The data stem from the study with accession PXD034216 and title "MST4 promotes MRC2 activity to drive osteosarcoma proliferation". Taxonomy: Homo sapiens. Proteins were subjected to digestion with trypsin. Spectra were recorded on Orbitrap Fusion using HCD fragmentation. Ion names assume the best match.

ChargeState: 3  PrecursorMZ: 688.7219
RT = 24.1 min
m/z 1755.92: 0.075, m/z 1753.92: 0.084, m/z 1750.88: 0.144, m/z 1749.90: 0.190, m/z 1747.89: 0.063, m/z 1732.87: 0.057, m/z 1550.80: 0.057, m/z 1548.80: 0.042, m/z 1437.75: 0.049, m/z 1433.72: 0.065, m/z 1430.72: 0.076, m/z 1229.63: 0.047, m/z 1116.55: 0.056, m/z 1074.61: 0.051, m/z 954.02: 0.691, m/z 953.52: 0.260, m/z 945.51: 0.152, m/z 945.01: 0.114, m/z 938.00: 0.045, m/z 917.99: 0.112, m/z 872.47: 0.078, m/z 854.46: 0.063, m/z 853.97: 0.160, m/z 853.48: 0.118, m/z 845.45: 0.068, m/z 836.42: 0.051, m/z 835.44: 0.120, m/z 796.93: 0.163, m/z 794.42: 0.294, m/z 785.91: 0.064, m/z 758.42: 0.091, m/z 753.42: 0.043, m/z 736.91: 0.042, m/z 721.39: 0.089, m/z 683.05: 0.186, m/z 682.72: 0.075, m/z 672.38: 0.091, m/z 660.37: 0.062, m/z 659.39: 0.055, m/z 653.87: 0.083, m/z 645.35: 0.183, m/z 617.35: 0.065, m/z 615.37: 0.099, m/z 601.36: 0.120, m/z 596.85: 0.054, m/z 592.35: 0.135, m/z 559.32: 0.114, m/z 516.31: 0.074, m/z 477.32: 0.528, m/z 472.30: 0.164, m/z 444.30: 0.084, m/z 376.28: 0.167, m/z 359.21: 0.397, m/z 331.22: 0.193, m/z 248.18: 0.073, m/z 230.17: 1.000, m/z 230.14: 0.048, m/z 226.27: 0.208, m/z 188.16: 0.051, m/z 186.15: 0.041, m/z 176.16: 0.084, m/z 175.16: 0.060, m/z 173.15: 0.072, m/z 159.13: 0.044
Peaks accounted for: {"y1 +K(tmt)": 376.28, "y2 +T": 477.32, "y3 +D": 592.35, "y4 +E": 721.39, "y5 +N": 835.44, "y6²⁺ +K(tmt)": 596.85, "y7²⁺ +N": 653.87, "y9²⁺ +QA": 753.42, "y10²⁺ +S": 796.93, "y11²⁺ +I": 853.48, "b1 +(tmt)-E": 359.21, "b2 +I": 472.30, "b3 +S": 559.32, "b5 +QA": 758.42, "b6 +N": 872.47, "b7²⁺ +K(tmt)": 615.37, "b8²⁺ +N": 672.38, "b9²⁺ +E": 736.91, "b10²⁺ +D": 794.42, "b6-H2O": 854.46, "b10-NH3²⁺": 785.91, "b11-NH3²⁺": 836.42, "a1": 331.22, "a2": 444.30, "prec-H2O³⁺": 682.72, "prec-NH3³⁺": 683.05, "cleaved tag": 230.17, "y11²⁺ M+1": 853.97}
Best hit: (tmt)-EISQANK(tmt)NEDTK(tmt)
Estimated confidence: 0.99
Not ruled out: none
Molecular formula: C79[13C]12H153N20[15N]3O30 | Theoretical neutral mass: 2063.1467 Da | Bond coverage: 10 of 11 | Protein: Glycoprotein-N-acetylgalactosamine 3-beta-galactosyltransferase 1 (C1GALT1, Q9NS00) | Species: Homo sapiens